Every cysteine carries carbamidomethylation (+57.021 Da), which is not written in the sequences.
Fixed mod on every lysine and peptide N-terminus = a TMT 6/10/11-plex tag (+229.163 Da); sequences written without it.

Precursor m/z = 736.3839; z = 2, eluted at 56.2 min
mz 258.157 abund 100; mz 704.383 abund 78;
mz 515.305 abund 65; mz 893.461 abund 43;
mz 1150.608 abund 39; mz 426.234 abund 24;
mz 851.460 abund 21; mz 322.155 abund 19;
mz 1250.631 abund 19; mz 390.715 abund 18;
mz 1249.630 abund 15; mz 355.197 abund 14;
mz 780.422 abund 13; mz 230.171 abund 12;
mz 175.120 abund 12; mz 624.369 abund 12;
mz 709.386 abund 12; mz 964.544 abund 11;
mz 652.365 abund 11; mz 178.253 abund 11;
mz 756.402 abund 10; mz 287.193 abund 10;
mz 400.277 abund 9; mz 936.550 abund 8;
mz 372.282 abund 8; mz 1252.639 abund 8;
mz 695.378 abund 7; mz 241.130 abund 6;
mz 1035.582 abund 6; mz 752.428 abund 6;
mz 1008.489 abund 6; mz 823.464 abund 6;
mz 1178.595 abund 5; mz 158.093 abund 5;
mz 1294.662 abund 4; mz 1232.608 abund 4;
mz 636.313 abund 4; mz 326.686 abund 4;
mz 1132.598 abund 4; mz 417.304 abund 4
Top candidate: GLDHGAAIADM(ox)R
Probability: 99%
Close rivals: none close
Precursor error: +5.5 ppm | Bonds covered: 11 of 11 | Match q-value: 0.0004 | Source protein: Ferrous iron transport protein B (Dhaf_0292, B8G0U1) | Protein positions: 357-368 | Observed mass: 1470.753 Da | Stretches of unproven order: none
Interpreted peaks: y1-NH3 (158.09) | y1 (175.12) | whole tag (230.17) | y2-CH4SO (258.16) | b1 (287.19) | y2 (322.16) | a2 (372.28) | b6^2 (390.72) | b2 (400.28) | b7^2 (426.23) | b3 (515.31) | a4 (624.37) | b4 (652.37) | p-CH4SO^2 (704.38) | b5 (709.39) | a6 (752.43) | y8-CH4SO (756.40) | b6 (780.42) | a7 (823.46) | b7 (851.46) | y9-CH4SO (893.46) | a8 (936.55) | b8 (964.54) | y10-CH4SO (1008.49) | b9 (1035.58) | b10-H2O (1132.60) | b10 (1150.61)

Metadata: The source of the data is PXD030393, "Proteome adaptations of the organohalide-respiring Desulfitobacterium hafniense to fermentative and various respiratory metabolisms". The sample is from Desulfitobacterium hafniense DCB-2. The sample was digested using trypsin. The instrument in this experiment was Orbitrap Fusion Lumos; ions were fragmented by HCD.